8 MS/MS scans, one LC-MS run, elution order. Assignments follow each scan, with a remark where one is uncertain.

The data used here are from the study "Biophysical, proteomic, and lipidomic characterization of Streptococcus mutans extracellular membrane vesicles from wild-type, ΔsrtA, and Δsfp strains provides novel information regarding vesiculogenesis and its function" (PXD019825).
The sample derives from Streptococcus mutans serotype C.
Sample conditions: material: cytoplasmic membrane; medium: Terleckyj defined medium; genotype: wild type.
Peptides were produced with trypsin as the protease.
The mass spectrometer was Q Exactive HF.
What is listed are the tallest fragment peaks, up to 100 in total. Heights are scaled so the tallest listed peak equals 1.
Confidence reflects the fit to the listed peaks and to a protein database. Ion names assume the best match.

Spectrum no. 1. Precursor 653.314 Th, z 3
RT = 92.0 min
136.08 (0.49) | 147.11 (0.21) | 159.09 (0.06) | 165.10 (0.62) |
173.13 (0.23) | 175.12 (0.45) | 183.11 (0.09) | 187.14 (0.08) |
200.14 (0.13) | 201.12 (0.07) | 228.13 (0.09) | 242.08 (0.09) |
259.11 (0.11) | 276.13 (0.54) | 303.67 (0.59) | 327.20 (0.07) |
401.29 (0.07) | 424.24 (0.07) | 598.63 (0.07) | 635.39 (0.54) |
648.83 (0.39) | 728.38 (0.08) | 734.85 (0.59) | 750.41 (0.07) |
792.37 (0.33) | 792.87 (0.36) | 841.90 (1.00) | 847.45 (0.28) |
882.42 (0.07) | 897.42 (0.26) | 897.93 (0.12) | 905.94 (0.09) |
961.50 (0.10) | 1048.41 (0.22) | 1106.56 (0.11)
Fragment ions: y1 +R (175.12), y3 +II (401.29), y5 +AY (635.39), y6 +D (750.41), y7 +P (847.45), y7++ (424.24), y8 +N (961.50), y11++ +LAE[Cation:Na] (648.83), y13++ +GD (734.85), y14++ +D (792.37), y15++ +V (841.90), y16++ +Q (905.94), b2 +FQ (276.13), y16-NH3++ (897.42), b2-NH3 (259.11), QV-CO internal (200.14), QV internal (228.13), Y immonium (136.08), y14++ isotope (792.87)
Best hit: FQVDGDLAENPDAYIIR with a sodium ion in place of a proton (+21.982 Da); the site is not settled (fairly confident)
Taxon: Streptococcus mutans

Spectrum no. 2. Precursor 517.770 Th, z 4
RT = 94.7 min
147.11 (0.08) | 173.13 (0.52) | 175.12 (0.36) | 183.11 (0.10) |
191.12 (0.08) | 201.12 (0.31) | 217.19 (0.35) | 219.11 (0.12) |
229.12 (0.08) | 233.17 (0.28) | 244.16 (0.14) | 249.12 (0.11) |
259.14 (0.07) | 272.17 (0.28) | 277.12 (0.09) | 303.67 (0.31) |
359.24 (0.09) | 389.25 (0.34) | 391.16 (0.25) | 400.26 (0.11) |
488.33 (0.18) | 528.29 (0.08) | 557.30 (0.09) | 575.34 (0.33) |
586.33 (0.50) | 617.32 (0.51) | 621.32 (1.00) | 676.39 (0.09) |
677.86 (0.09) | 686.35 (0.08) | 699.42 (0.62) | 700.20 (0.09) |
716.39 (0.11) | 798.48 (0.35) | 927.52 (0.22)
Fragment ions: y1 +R (175.12), y2 +P (272.17), y3 +K (400.26), y5 +GE (586.33), y6 +I (699.42), y7 +V (798.48), y8 +E (927.52), b2 +TV (201.12), b2-H2O (183.11), b6-H2O (686.35), a2 (173.13), AF-CO internal (191.12), AF internal (219.11), EV internal (229.12), FE-CO internal (249.12), FE internal (277.12), FEN internal (391.16)
Best hit: TVFENIAFAM[Oxidation]EVIGEKPR as its M+1 isotope (fairly confident)
Molecular formula: C93H147N23O28S
Backbone bonds with an ion: 8 of 17
Taxon: Streptococcus mutans

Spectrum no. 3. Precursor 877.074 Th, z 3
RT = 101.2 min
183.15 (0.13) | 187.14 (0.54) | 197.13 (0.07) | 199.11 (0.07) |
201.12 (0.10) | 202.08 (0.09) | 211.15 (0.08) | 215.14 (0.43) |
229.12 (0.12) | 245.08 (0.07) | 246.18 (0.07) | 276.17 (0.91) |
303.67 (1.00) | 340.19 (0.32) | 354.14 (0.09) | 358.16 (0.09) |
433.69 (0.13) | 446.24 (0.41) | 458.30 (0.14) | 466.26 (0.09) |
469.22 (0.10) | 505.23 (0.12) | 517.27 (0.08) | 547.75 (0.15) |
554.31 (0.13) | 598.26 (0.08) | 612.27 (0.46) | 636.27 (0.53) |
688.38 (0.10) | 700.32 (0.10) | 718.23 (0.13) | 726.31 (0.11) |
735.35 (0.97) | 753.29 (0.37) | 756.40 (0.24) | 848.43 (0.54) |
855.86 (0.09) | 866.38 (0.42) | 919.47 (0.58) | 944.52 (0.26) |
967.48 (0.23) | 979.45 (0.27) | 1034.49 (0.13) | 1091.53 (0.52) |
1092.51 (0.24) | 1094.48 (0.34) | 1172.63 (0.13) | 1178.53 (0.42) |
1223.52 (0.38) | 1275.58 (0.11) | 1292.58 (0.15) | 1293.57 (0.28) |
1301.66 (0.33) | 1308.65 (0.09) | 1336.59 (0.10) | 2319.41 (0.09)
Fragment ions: y2 +TR (276.17), y4 +ND (505.23), y5 +M (636.27), y6 +V (735.35), y7 +L (848.43), y8 +A (919.47), y9 +D (1034.49), y10 +G (1091.53), y11 +S (1178.53), y12 +N (1292.58), b3 +DTH (354.14), b6 +FDH (753.29), b7 +I (866.38), b7++ (433.69), b8 +I (979.45), b9 +D (1094.48), b9++ (547.75), b10 +E (1223.52), b10++ (612.27), b11 +L (1336.59), y12-NH3 (1275.58), ID-CO internal (201.12), NS internal (202.08), ID internal (229.12), DE internal (245.08), IDE internal (358.16), y12 isotope (1293.57)
Best hit: DTHFDHIIDELNSGDALVMNDTR as its M+1 isotope (fairly confident); or DTHFDHIIDELN[Deamidated]SGDALVMNDTR (doubtful)
Molecular formula: C110H170N32O41S
Backbone bonds with an ion: 16 of 22
Taxon: Streptococcus mutans

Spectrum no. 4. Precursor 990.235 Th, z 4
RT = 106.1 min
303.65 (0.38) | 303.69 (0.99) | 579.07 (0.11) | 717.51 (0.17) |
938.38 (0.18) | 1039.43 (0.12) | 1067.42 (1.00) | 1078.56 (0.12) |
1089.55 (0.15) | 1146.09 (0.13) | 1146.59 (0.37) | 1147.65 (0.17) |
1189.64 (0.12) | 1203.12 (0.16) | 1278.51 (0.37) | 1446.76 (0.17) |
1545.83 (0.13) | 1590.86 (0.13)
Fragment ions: y19++ (1089.55), y20++ +L (1146.09), b8 (938.38), b9 +E (1067.42), b11 +PN (1278.51), a9 (1039.43), y20++ isotope (1146.59)
Best hit: RSESTFDDEPNFQLLAESYGISHYKLDNPLTLEK as its M+1 isotope (tentative)

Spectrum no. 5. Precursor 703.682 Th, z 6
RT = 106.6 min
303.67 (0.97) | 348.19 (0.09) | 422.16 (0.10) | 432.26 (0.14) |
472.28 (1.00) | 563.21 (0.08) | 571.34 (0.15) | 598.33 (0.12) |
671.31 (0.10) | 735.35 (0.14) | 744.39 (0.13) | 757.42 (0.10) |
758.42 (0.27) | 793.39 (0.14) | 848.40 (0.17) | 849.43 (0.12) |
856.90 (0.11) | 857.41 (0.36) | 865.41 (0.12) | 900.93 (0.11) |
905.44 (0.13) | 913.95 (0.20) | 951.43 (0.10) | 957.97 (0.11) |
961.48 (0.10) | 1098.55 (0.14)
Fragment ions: y3 +NSK (348.19), y5 +HL (598.33), y8 +TFD (961.48), y9 +H (1098.55), y14++ (865.41), y15++ +A (900.93), y16++ +N (957.97), b15++ (857.41), b16++ +L (913.95), y12-NH3++ (735.35), y14-NH3++ (856.90), b15-H2O++ (848.40), b16-NH3++ (905.44)
Best hit: GAFTQHIEESLRQESLIQSFNAQDQFIHTFDHLNSK as its M+1 isotope (fairly confident)
Molecular formula: C186H279N53O60
Backbone bonds with an ion: 9 of 35
Taxon: Streptococcus mutans

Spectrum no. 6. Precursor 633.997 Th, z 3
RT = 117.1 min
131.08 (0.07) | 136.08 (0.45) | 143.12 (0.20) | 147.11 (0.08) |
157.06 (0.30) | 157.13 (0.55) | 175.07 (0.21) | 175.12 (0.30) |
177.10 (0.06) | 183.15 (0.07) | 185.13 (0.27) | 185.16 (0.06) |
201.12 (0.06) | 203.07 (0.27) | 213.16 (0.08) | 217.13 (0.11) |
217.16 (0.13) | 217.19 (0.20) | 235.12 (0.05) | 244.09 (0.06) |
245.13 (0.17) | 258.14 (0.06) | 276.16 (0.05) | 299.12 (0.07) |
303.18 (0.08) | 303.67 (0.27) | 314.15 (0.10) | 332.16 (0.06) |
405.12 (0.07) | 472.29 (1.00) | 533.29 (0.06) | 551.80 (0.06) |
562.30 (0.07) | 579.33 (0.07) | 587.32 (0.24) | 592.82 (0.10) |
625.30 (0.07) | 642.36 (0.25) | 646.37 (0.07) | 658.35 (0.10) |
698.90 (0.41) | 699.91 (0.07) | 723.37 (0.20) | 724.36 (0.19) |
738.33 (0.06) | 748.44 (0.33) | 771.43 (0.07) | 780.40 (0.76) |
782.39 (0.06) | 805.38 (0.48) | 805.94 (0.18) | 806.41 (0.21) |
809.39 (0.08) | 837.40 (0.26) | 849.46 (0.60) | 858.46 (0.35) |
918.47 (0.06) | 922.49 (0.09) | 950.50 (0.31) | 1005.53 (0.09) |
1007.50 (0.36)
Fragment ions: -
Best hit: unassigned

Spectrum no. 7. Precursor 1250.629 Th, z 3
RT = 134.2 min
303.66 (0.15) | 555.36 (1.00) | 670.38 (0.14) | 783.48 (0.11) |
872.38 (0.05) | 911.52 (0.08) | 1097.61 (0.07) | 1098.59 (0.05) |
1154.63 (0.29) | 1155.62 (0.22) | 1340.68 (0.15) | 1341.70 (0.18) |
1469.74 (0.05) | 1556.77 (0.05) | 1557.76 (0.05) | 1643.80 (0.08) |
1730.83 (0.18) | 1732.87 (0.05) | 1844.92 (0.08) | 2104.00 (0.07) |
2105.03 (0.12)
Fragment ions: y5 (555.36), y6 +D (670.38), y7 +I (783.48), y8 +Q (911.52), y9 +W (1097.61), y10 +G (1154.63), y11 +W (1340.68), y12 +E (1469.74), y13 +S (1556.77), y14 +S (1643.80), y15 +S (1730.83), y18 +PYL (2104.00), b8 (872.38)
Best hit: INDETQGNIFASIKNPYLSSSEWGWQIDPLGLR as its M+1 isotope (fairly confident)
Molecular formula: C169H254N44O53
Backbone bonds with an ion: 13 of 32
Taxon: Streptococcus mutans

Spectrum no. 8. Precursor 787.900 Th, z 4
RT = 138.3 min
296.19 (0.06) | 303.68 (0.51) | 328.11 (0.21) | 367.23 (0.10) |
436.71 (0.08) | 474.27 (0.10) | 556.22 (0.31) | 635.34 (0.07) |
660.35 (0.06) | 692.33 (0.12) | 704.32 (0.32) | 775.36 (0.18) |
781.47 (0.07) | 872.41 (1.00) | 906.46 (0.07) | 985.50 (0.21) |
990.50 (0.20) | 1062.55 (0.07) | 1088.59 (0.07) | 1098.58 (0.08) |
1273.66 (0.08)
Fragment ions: y4 (474.27), y6 +N[Deamidated]D (704.32), y7 +A (775.36), y8 +P (872.41), y8++ (436.71), y9 +I (985.50), y10 +I (1098.58), DPD internal (328.11), GIPV internal (367.23), PDDID internal (556.22)
Best hit: LGIPVVAMVDTNADPDDIDVIIPAN[Deamidated]DDAIR (tentative)